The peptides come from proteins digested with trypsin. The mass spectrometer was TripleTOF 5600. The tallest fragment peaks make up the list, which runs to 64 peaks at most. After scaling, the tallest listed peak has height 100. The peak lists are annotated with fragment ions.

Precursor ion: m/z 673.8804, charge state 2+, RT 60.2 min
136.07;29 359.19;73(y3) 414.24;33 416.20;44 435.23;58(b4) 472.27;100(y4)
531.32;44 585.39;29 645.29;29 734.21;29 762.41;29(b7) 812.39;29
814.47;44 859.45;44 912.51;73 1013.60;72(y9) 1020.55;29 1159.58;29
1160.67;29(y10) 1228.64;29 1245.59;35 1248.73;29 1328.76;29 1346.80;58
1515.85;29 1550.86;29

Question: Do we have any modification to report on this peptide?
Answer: No, none.

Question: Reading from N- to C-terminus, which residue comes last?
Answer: Lysine [K].

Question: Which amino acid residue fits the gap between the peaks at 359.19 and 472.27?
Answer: gap=113.08; residue=leucine or isoleucine (L/I); residue mass=113.08

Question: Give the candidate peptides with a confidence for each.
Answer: VSFTVEVLLPDK
Assignment confidence: secure, 99%

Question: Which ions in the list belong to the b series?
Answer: b4 and b7.